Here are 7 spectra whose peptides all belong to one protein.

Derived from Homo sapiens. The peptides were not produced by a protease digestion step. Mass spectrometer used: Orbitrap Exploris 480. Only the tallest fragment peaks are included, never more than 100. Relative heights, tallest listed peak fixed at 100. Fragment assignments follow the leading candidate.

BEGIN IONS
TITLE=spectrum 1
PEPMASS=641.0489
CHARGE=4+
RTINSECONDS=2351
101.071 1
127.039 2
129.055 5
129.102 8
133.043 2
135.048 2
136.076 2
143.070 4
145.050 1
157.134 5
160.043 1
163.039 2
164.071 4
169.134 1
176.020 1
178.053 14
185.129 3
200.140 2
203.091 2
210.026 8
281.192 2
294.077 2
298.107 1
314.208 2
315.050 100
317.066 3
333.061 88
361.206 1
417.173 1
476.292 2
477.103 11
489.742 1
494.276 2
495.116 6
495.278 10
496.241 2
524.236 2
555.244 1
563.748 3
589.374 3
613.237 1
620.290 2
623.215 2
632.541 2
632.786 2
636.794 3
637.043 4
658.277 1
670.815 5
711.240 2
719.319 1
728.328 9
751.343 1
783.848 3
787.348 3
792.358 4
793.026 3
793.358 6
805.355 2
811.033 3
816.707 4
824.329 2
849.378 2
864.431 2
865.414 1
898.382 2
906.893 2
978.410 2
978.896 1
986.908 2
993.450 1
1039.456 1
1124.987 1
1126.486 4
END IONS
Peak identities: y12²⁺ at 728.328, y19³⁺ 13C at 793.358, a2 at 157.134, y11²⁺ at 670.815, y9 at 1126.486, y20³⁺ at 816.707, p-NH3⁴⁺ 13C at 637.043, y13²⁺ at 792.358, p-NH3⁴⁺ at 636.794, b2 at 185.129, y19³⁺ at 793.026, y13-NH3²⁺ at 783.848, y9²⁺ at 563.748, b5 at 589.374, imm. Y at 136.076, y10²⁺ at 620.290, y15²⁺ at 906.893, imm. C(cam) at 133.043, y6 at 824.329, y14²⁺ at 849.378, b4 at 476.292, y2 at 294.077, b7 at 864.431, y16²⁺ at 986.908, y5 at 711.240, y15-NH3²⁺ at 898.382, y8 at 1039.456, imm. Q at 101.071, y16³⁺ at 658.277, b8²⁺ at 489.742, y18²⁺ at 1124.987, y12-H2O²⁺ at 719.319
Candidates:
1. LAKYIC[Carbamidomethyl]DNQDTISSKLKEC[Carbamidomethyl]C[Carbamidomethyl]D - confident

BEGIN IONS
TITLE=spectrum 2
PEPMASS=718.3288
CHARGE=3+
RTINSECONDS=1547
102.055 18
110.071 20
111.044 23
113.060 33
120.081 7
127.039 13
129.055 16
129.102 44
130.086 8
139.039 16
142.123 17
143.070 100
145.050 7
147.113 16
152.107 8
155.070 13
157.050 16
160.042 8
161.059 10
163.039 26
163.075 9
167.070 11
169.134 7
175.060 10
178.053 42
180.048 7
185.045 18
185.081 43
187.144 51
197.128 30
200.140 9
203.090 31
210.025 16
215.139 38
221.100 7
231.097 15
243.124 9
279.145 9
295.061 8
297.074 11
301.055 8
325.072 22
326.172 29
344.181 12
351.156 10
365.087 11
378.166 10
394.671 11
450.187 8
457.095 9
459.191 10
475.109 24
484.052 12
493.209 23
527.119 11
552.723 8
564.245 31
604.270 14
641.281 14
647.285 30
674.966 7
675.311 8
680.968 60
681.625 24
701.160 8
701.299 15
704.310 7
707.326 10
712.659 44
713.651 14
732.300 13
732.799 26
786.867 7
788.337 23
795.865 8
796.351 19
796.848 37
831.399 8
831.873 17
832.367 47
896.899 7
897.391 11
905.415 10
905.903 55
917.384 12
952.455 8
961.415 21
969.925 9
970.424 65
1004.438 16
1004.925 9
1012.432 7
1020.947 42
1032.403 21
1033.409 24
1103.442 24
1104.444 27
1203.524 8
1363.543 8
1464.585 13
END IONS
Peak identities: a2 at 187.144, y1-H2O at 129.102, p-NH3³⁺ at 712.659, b2 at 215.139, y14²⁺ 13C at 796.848, y5 at 564.245, b2-H2O at 197.128, b3-H2O at 326.172, y10 13C at 1104.444, y10 at 1103.442, y9 13C at 1033.409, y7 at 788.337, y4 at 493.209, y9 at 1032.403, y17-NH3²⁺ at 961.415, imm. H at 110.071, y14²⁺ at 796.351, imm. E at 102.055, y15²⁺ at 831.873, y1 at 147.113, y6 at 701.299, y13²⁺ at 732.300, y8 at 917.384, b3 at 344.181, y7²⁺ at 394.671, y6²⁺ at 351.156, y8²⁺ at 459.191, TEF internal at 378.166, y17²⁺ at 969.925, y8-H2O²⁺ at 450.187, y1-NH3 at 130.086, imm. F at 120.081
Candidates:
1. LTEFAKTC[Carbamidomethyl]VADESHAGC[Carbamidomethyl]EK - confident

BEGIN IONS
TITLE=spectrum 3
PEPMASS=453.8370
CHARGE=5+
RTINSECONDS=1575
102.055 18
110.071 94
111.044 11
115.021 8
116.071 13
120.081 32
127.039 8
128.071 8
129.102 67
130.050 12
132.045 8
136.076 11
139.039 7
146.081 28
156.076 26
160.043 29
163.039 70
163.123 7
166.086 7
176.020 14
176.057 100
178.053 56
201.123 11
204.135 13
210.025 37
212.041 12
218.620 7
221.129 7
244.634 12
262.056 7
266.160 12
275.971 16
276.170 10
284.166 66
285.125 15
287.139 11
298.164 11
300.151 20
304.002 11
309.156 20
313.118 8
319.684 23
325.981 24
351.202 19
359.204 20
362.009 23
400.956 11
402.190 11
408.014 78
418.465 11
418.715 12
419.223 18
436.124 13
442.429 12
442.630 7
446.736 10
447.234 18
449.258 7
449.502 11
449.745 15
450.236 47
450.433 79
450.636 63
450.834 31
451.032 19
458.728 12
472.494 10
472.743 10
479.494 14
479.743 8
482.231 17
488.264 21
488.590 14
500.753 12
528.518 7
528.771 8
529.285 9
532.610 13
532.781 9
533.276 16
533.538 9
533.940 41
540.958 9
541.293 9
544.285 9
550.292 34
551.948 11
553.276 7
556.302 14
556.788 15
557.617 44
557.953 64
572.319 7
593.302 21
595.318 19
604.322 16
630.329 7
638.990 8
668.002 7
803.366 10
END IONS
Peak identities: imm. H at 110.071, p-NH3⁵⁺ at 450.433, y14³⁺ 13C at 557.953, p-NH3⁵⁺ 13C at 450.636, p-H2O⁵⁺ at 450.236, y14³⁺ at 557.617, y13³⁺ at 533.940, b14³⁺ at 550.292, imm. F at 120.081, p-NH3⁵⁺ 13C2 at 450.834, y4 at 488.264, b15³⁺ at 593.302, y5-H2O²⁺ at 300.151, y5²⁺ at 309.156, b5 at 595.318, p-NH3⁵⁺ 13C3 at 451.032, y3 at 351.202, imm. E at 102.055, b4 at 482.231, y2 at 204.135, y8²⁺ at 458.728, b2 at 266.160, y4²⁺ at 244.634, y7²⁺ at 402.190, b5²⁺ at 298.164, y7 at 803.366, b16³⁺ at 638.990
Candidates:
1. HKSEIAHRFKDLGEEHFKG - confident

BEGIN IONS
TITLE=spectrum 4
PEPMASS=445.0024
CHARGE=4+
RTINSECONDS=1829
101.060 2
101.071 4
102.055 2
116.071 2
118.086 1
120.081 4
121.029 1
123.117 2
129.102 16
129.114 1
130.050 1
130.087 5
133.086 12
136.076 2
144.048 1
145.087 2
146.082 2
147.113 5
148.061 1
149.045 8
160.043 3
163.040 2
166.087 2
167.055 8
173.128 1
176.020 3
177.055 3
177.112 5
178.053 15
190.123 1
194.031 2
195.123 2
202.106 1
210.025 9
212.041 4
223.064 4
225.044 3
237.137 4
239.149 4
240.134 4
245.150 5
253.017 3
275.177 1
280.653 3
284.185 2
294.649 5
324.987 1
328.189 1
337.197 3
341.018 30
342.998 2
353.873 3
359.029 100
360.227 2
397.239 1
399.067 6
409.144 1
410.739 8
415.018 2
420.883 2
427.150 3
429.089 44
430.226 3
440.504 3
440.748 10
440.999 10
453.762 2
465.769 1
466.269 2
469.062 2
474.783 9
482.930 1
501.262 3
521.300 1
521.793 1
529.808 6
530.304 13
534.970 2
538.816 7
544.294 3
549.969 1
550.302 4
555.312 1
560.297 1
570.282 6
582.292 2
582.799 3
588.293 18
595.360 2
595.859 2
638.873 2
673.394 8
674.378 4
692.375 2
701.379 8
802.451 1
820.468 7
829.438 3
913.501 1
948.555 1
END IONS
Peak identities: b5 at 588.293, y1-H2O at 129.102, y9-NH3²⁺ at 530.304, p-NH3⁴⁺ 13C at 440.999, p-NH3⁴⁺ at 440.748, y8²⁺ at 474.783, b6 at 701.379, y6 at 673.394, y7²⁺ at 410.739, y7 at 820.468, y9²⁺ at 538.816, y9-H2O²⁺ at 529.808, b5-H2O at 570.282, b5²⁺ at 294.649, y1 at 147.113, y1-NH3 at 130.087, imm. Q at 101.071, imm. F at 120.081, y12²⁺ at 674.378, b14³⁺ at 544.294, b4 at 501.262, y6²⁺ at 337.197, b3 at 430.226, p-H2O⁴⁺ at 440.504, b7 at 829.438, y8-NH3²⁺ at 466.269, y10²⁺ 13C at 595.859, y11²⁺ at 638.873, y10²⁺ at 595.360, imm. E at 102.055, y7-H2O at 802.451, b12³⁺ at 482.930, imm. R at 129.114, y14³⁺ at 555.312, y8 at 948.555, y10³⁺ at 397.239, a5 at 560.297
Candidates:
1. LRC[Carbamidomethyl]ASIQKFGERALK - confident

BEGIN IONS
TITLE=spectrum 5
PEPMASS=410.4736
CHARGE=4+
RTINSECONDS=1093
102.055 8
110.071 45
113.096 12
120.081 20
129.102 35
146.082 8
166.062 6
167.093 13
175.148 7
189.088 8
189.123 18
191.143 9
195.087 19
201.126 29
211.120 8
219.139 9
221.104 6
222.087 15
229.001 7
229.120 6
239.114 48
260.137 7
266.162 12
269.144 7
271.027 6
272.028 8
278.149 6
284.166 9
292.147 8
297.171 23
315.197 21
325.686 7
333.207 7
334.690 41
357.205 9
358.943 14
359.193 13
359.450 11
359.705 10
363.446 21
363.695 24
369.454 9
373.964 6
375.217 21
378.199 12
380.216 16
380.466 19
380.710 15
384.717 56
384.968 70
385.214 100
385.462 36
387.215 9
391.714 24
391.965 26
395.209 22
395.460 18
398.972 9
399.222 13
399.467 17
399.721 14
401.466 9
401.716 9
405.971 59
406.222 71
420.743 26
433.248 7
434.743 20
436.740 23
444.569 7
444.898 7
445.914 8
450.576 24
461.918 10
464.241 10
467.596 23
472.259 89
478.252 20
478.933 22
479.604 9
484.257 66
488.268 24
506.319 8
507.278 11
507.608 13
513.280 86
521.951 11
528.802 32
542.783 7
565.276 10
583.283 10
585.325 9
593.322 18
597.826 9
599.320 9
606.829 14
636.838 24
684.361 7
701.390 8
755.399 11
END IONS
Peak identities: y13⁴⁺ at 385.214, y8²⁺ at 472.259, y13³⁺ at 513.280, p-H2O⁴⁺ 13C at 406.222, b12³⁺ at 484.257, p-H2O⁴⁺ at 405.971, b2 at 239.114, imm. H at 110.071, y13⁴⁺ 13C at 385.462, y9²⁺ at 528.802, y11²⁺ at 636.838, y7²⁺ at 436.740, y12³⁺ at 467.596, imm. F at 120.081, y2 at 189.123, y10²⁺ at 593.322, b13³⁺ at 521.951, b5 at 583.283, b5-H2O at 565.276, b5²⁺ at 292.147, a2 at 211.120, b11³⁺ at 445.914, imm. E at 102.055, b2-H2O at 221.104
Candidates:
1. THKSEIAHRFKDLG - confident

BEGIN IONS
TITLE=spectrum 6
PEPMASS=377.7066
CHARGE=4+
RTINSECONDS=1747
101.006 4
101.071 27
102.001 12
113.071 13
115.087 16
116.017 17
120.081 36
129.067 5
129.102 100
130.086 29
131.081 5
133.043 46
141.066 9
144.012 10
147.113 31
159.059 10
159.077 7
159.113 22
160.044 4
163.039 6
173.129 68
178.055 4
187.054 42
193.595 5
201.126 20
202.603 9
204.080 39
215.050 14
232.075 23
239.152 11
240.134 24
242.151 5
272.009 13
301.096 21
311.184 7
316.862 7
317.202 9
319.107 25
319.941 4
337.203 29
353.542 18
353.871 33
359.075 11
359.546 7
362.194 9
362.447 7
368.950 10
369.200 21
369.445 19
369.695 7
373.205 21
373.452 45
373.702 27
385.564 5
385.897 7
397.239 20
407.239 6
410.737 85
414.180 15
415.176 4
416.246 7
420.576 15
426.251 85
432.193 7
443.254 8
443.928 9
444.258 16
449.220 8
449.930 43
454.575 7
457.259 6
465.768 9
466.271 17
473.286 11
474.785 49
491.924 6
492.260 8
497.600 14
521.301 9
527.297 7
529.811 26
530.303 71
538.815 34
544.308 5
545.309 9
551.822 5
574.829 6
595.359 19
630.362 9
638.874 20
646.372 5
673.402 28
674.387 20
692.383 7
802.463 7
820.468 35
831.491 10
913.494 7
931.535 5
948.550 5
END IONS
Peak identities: y1-H2O at 129.102, y11³⁺ at 426.251, y7²⁺ at 410.737, y9-NH3²⁺ at 530.303, SI-CO internal at 173.129, y8²⁺ at 474.785, a1 at 133.043, p-NH3⁴⁺ at 373.452, y12³⁺ at 449.930, a2 at 204.080, imm. F at 120.081, y7 at 820.468, y9²⁺ at 538.815, y1 at 147.113, y6²⁺ at 337.203, y1-NH3 at 130.086, y6 at 673.402, p-NH3⁴⁺ 13C at 373.702, imm. Q at 101.071, y9-H2O²⁺ at 529.811, b3 at 319.107, b2 at 232.075, b3-H2O at 301.096, p-H2O⁴⁺ at 373.205, SI internal at 201.126, y12²⁺ at 674.387, y11²⁺ at 638.874, y10³⁺ at 397.239, y10²⁺ at 595.359, y8-NH3²⁺ at 466.271, b4-H2O at 414.180, AS-H2O internal at 141.066, y11-NH3²⁺ at 630.362, y7-H2O at 802.463, b12³⁺ at 454.575, AS internal at 159.077, b4 at 432.193, y9³⁺ at 359.546, y8³⁺ at 316.862, IQ internal at 242.151, AS-CO internal at 131.081, y8-NH3 at 931.535, y11⁴⁺ at 319.941
Candidates:
1. C[Carbamidomethyl]ASIQKFGERALK - confident

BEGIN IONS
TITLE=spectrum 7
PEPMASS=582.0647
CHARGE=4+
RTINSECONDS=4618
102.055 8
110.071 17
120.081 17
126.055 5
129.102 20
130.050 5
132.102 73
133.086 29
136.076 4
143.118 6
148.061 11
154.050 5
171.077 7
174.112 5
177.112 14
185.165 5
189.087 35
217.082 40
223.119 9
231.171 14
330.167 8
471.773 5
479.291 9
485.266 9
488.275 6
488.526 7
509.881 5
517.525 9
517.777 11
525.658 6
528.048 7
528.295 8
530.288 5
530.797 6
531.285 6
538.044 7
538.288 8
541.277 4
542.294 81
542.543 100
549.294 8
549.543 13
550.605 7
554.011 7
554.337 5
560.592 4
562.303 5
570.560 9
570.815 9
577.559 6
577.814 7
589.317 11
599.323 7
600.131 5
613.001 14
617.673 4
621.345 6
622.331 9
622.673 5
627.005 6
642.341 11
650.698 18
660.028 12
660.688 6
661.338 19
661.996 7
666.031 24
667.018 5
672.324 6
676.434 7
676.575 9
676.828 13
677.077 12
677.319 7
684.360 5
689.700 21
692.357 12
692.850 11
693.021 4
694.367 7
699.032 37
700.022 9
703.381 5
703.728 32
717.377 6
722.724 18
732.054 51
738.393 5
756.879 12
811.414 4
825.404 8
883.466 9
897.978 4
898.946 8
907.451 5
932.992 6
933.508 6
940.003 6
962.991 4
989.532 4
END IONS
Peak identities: y1 at 132.102, b19³⁺ at 732.054, b2 at 217.082, b18³⁺ at 699.032, a2 at 189.087, y18³⁺ at 703.728, y17³⁺ at 666.031, b17³⁺ at 661.338, imm. H at 110.071, imm. F at 120.081, y2 at 231.171, b12²⁺ at 692.357, b13²⁺ at 756.879, y16³⁺ at 642.341, b8²⁺ at 485.266, y18⁴⁺ 13C at 528.295, imm. E at 102.055, b3 at 330.167, b14²⁺ at 825.404, b15²⁺ at 898.946, y6 at 676.434, b14³⁺ at 550.605, b6 at 694.367, p-NH3⁴⁺ at 577.814, b10²⁺ at 599.323, y18⁴⁺ at 528.048, p-H2O⁴⁺ at 577.559, y11²⁺ at 621.345, y8²⁺ at 471.773, y17-H2O²⁺ at 989.532, b16²⁺ at 962.991
Candidates:
1. SEIAHRFKDLGEEHFKGLVL - confident

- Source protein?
  Albumin (ALB, P02769, Bos taurus).

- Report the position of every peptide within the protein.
  THKSEIAHRFKDLG (26-39), HKSEIAHRFKDLGEEHFKG (27-45), SEIAHRFKDLGEEHFKGLVL (29-48), LTEFAKTCVADESHAGCEK (70-88), LRCASIQKFGERALK (221-235), CASIQKFGERALK (223-235), LAKYICDNQDTISSKLKECCD (283-303).

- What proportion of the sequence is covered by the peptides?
  Coverage by residue: 78 of 607 (13%).